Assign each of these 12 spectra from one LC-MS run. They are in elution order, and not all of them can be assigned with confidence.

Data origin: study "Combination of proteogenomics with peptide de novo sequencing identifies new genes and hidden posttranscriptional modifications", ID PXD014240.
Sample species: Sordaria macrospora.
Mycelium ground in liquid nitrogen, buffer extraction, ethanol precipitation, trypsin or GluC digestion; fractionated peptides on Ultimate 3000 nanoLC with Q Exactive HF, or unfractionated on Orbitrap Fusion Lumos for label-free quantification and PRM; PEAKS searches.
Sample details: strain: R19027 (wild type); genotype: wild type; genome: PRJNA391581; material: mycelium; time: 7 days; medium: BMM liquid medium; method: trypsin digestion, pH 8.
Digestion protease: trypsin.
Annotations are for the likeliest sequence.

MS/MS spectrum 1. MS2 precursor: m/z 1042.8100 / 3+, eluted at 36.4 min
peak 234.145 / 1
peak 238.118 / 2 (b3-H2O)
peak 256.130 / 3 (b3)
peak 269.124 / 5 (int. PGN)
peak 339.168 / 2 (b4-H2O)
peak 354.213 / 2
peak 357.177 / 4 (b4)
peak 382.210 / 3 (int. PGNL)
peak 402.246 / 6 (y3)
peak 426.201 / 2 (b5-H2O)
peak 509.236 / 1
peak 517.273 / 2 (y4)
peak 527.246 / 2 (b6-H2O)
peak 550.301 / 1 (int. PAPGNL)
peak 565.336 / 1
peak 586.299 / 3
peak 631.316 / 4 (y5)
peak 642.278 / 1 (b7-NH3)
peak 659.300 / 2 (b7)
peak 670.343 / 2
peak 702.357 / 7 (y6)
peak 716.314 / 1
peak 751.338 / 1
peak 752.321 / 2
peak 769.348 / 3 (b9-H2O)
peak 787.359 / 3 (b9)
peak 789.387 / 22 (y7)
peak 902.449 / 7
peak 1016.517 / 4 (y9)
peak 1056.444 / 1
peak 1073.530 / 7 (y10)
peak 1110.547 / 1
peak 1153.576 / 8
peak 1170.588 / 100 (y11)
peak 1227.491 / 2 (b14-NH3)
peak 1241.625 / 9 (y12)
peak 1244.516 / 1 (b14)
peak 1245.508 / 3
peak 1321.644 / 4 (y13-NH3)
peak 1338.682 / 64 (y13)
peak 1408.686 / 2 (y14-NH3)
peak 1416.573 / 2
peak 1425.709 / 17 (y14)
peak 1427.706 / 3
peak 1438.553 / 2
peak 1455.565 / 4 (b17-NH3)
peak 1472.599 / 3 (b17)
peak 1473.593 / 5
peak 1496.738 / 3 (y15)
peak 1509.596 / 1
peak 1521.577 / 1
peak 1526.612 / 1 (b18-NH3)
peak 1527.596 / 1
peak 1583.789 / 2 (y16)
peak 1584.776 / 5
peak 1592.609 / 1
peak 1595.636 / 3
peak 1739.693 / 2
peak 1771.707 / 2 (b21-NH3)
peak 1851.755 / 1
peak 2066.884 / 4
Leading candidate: PSATSTNGANGN(deam)GNGNGASASPAPGNLSANDNIR
Match confidence: 35%
Close rivals: PSATSTNGANGNGN(deam)GNGASASPAPGNLSANDNIR - 30%; PSATSTNGAN(deam)GNGNGNGASASPAPGNLSANDNIR - 30%

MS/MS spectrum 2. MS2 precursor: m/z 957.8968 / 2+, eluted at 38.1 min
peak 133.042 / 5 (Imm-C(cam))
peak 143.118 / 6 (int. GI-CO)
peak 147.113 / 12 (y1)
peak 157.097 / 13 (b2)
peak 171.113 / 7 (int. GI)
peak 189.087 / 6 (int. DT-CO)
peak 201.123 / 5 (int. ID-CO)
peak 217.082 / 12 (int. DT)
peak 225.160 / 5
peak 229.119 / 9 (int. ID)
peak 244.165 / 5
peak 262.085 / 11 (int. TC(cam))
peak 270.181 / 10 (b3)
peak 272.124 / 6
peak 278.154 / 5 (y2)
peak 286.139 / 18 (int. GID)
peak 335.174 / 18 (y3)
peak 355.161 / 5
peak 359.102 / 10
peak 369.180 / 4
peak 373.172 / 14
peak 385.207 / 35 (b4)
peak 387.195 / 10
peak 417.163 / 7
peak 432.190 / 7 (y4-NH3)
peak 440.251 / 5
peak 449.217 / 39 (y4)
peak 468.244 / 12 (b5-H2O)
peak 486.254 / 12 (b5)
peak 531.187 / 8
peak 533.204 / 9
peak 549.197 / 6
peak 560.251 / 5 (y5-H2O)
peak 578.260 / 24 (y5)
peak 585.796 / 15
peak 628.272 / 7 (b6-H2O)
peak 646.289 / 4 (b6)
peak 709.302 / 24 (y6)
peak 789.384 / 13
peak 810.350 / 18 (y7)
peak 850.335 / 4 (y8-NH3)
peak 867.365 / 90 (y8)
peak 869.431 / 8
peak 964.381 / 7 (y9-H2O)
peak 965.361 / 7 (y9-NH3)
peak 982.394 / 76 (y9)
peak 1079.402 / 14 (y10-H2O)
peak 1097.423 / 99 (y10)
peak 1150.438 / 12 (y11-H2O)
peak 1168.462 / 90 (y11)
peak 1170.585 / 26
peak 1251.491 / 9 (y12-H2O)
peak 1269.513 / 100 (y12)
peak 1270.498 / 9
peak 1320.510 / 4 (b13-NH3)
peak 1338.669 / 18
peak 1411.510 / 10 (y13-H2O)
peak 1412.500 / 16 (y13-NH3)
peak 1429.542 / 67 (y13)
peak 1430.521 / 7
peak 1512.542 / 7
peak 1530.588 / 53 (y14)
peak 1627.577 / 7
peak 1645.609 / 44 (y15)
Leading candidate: VGIDTC(cam)TADN(deam)GTMENGMK
Match confidence: 99%
Close rivals: none close

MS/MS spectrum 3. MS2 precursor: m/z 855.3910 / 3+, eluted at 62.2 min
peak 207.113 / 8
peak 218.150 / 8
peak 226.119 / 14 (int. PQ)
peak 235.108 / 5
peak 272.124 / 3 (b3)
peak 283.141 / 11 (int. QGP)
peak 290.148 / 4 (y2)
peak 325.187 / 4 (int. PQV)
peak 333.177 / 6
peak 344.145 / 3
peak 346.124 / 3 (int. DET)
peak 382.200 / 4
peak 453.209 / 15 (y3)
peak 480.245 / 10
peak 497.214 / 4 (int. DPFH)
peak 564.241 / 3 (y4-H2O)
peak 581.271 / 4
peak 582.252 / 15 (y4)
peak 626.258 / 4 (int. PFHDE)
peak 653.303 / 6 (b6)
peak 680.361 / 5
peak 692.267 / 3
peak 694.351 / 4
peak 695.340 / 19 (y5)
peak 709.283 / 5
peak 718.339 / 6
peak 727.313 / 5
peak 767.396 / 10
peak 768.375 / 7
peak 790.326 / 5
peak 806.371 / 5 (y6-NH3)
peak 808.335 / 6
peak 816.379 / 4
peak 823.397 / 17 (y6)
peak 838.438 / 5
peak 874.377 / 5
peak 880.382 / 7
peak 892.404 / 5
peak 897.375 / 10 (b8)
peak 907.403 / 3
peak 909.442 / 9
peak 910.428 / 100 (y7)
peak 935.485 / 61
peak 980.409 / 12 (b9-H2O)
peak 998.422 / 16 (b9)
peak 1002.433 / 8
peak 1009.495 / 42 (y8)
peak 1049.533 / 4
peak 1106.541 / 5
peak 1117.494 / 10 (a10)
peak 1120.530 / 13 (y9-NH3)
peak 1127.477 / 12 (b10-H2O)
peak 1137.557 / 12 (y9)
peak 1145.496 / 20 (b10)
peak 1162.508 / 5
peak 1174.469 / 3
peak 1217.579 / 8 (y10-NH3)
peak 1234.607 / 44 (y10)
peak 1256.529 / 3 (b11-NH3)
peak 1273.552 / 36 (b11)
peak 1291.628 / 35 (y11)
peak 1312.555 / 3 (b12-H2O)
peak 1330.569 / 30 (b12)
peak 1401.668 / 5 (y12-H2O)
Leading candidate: VGDPFHDETFQGPQVSQLQ(deam)YDR
Match confidence: 90%
Close rivals: VGDPFHDETFQGPQVSQ(deam)LQYDR - 5%

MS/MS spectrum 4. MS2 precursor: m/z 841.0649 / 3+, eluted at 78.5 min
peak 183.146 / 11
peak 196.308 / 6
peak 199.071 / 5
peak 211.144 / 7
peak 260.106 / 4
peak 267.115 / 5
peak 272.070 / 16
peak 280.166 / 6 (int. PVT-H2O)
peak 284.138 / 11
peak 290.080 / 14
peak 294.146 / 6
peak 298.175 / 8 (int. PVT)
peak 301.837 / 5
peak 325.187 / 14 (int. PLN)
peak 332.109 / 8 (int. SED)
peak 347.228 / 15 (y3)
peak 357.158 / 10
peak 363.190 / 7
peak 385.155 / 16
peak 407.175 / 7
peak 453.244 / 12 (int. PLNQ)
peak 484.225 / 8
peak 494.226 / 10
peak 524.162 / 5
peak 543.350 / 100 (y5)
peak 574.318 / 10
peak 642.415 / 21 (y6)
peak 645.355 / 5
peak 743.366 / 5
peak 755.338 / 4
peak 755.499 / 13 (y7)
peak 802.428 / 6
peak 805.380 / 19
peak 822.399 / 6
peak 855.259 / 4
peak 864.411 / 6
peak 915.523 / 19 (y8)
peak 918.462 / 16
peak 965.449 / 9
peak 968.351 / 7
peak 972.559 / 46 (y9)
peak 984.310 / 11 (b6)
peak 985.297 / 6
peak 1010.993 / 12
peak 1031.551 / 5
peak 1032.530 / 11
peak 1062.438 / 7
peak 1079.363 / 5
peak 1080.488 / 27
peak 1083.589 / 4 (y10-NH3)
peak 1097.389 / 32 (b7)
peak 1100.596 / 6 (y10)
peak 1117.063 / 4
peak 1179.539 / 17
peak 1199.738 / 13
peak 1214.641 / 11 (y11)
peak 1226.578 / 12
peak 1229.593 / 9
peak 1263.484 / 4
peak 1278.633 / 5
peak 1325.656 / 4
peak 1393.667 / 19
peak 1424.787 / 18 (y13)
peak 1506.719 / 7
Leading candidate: C(gsh)MISEDIPLNQGC(cam)LVPVTVK
Match confidence: 80%
Close rivals: other - 20%

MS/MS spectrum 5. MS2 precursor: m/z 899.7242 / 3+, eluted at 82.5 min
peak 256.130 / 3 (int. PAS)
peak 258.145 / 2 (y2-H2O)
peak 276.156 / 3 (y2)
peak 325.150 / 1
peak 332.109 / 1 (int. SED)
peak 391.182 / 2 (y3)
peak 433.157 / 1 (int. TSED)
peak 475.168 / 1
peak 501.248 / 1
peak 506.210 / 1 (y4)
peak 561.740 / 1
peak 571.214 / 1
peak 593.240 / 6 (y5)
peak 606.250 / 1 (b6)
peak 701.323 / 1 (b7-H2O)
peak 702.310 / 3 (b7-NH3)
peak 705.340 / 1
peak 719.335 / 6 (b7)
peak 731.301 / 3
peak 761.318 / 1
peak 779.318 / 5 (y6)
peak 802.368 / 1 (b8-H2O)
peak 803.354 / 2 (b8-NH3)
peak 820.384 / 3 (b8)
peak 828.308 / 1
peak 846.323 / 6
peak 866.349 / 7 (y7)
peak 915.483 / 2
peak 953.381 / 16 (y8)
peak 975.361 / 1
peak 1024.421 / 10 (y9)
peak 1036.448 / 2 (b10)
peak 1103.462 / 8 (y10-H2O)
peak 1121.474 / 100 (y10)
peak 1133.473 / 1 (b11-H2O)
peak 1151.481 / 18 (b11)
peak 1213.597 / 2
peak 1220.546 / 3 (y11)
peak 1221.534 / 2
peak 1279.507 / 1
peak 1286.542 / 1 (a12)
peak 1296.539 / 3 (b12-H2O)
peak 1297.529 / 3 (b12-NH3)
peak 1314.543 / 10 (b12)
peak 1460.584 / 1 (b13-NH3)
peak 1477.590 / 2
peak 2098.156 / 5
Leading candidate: NAGFTN(deam)ITSEDYYVPASSWSDDEK
Match confidence: 85%
Close rivals: N(deam)AGFTNITSEDYYVPASSWSDDEK - 15%

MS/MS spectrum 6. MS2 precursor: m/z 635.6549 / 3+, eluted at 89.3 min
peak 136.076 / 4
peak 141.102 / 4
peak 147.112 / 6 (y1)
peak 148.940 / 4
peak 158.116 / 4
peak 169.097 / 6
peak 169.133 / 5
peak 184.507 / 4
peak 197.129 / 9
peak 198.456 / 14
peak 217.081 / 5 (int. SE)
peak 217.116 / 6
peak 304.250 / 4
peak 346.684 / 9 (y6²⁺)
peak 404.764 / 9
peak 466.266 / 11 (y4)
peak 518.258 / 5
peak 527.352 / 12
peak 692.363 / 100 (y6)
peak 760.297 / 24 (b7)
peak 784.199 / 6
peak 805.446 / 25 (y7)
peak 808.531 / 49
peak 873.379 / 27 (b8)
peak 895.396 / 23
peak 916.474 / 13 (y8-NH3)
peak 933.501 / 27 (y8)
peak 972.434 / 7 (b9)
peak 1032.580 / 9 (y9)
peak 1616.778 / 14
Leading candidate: N(deam)GISEEELVQLPETAFK
Match confidence: 80%
Close rivals: other - 20%

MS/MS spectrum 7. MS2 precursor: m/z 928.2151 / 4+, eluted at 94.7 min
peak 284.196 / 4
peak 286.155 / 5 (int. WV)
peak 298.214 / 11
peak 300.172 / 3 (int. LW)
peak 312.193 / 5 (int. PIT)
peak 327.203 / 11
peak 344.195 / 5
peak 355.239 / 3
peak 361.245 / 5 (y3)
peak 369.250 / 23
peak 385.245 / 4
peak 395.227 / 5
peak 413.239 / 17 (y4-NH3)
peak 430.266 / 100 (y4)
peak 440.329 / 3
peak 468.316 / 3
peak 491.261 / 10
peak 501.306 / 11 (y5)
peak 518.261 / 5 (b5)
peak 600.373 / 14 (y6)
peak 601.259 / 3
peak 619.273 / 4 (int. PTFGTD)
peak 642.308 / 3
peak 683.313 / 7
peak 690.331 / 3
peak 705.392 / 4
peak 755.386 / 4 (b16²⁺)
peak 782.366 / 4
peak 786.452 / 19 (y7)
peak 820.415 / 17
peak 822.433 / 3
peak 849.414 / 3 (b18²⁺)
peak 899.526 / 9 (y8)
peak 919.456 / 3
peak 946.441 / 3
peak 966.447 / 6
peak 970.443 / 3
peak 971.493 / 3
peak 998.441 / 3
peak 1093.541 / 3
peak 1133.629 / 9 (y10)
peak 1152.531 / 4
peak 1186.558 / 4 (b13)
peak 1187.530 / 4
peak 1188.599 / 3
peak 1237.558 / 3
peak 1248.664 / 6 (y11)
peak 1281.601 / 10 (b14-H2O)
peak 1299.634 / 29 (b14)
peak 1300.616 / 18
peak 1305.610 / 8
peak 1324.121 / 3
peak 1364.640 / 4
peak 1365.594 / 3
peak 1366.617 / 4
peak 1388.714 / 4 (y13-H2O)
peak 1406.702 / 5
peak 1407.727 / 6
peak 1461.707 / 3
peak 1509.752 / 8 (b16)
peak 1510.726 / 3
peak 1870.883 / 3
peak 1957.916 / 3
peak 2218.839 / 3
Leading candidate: SGPIYSGAAGHTSLPITSSSSPTFGTDSFLWVAS(-h2o)LTK
Match confidence: 35%
Close rivals: other - 65%

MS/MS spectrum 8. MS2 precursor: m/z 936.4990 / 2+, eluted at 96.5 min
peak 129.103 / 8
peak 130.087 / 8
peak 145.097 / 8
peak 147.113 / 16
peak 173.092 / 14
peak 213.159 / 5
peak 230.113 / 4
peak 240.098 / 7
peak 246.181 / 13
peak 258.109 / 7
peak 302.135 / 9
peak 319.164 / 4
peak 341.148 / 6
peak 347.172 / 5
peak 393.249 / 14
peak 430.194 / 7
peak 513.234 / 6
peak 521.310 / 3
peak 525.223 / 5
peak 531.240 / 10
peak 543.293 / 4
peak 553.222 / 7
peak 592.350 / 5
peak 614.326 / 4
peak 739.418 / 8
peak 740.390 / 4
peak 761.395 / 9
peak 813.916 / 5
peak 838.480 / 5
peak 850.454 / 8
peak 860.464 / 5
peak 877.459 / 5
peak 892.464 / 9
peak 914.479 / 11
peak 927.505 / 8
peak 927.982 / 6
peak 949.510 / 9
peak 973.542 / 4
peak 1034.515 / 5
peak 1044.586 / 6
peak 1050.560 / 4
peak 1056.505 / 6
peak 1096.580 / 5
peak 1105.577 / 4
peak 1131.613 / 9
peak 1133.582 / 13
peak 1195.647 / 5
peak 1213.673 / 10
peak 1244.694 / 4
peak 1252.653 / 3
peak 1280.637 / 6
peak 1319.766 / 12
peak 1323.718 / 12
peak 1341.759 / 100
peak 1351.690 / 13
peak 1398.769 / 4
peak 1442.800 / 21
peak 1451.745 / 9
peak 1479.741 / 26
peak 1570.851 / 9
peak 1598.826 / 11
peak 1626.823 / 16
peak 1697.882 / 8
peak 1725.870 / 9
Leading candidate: no peptide assigned

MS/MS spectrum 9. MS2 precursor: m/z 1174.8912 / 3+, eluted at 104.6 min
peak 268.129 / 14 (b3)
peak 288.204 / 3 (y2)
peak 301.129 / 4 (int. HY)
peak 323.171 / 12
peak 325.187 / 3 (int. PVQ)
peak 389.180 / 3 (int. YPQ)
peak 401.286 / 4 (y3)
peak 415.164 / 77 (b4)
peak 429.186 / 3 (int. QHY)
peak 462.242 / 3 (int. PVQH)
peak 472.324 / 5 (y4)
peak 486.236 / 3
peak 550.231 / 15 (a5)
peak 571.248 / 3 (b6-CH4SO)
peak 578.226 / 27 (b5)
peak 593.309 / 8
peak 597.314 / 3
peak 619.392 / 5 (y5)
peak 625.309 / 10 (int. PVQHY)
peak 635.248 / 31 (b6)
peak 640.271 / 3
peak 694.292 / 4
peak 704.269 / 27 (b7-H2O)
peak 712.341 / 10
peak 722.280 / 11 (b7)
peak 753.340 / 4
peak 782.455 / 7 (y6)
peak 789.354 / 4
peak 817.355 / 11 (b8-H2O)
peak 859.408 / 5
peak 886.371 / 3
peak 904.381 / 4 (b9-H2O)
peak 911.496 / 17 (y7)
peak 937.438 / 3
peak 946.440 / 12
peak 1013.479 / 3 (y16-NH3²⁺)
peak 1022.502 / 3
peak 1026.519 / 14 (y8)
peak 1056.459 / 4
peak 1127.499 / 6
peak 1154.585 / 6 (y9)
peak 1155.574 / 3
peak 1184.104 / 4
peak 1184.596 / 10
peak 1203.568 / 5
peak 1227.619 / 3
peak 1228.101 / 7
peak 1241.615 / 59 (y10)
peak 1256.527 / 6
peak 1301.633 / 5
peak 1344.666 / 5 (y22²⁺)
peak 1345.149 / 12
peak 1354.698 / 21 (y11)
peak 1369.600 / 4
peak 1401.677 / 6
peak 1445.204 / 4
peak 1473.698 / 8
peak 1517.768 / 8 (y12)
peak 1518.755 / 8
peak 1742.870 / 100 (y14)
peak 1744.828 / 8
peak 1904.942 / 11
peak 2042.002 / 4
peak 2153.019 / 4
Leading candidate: IN(-nh3)GM(ox)YGSLSFSPVQHYPQYISQDEYFALLR
Match confidence: 70%
Close rivals: other - 30%

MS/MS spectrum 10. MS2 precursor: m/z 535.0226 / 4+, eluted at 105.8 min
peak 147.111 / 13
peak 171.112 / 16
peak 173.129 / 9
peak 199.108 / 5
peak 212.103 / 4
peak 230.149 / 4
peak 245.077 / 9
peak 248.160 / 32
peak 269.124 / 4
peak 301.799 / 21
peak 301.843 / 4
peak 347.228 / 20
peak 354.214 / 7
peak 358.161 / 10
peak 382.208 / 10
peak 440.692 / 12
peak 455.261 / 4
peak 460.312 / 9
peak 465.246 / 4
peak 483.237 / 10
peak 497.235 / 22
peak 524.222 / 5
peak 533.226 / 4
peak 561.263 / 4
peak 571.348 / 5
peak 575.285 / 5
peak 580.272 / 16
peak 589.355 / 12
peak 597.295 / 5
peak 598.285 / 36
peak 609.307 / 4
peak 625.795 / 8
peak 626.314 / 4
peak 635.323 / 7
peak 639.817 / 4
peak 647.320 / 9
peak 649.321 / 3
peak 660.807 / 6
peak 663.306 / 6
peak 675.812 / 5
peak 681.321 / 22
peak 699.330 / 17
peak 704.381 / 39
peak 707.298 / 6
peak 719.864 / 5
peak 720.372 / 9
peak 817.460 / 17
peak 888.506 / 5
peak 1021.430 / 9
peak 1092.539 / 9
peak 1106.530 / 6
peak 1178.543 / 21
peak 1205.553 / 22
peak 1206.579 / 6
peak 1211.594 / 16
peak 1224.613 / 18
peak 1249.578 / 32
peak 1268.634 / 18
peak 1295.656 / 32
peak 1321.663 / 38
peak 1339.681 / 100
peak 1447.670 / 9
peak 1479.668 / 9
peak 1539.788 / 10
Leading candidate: unknown

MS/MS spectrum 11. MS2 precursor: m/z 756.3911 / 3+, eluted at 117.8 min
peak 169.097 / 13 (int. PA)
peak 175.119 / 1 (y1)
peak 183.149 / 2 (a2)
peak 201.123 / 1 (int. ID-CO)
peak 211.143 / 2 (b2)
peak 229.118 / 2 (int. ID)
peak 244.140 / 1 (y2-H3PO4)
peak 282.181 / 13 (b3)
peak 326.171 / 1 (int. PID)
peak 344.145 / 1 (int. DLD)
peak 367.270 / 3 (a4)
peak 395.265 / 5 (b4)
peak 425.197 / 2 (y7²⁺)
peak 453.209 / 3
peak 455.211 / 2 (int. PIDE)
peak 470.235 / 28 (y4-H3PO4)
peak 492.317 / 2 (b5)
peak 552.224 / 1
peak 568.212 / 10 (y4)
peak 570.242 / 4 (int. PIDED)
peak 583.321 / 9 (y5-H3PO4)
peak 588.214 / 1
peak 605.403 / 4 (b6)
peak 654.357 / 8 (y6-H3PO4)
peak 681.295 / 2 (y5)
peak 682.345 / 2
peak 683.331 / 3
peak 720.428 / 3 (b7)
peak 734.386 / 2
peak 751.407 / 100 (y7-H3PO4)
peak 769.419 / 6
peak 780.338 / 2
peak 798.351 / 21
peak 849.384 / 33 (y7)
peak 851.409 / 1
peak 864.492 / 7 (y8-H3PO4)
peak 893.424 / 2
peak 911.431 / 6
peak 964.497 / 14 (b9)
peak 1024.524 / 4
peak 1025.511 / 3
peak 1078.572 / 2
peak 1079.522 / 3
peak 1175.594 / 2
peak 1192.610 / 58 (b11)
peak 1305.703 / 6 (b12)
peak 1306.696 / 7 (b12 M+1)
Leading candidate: LPALPIDEDLDILPALPES(ph)R
Match confidence: 95%
Close rivals: none close

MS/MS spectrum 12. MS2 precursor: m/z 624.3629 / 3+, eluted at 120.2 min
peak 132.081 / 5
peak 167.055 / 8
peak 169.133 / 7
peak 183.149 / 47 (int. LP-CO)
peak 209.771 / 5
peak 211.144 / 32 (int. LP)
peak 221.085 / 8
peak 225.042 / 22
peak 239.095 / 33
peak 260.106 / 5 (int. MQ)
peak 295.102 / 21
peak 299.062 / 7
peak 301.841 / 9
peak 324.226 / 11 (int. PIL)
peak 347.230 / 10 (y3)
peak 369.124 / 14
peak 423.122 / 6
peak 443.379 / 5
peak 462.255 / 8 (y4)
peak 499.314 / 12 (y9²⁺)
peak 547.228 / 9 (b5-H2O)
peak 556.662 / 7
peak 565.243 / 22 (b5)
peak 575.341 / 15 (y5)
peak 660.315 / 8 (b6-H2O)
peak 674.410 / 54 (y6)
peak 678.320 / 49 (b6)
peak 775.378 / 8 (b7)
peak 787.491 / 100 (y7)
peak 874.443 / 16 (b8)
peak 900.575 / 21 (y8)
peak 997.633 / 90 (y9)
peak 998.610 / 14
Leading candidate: SAMQFLPVPILVLDSLK
Match confidence: 99%
Close rivals: none close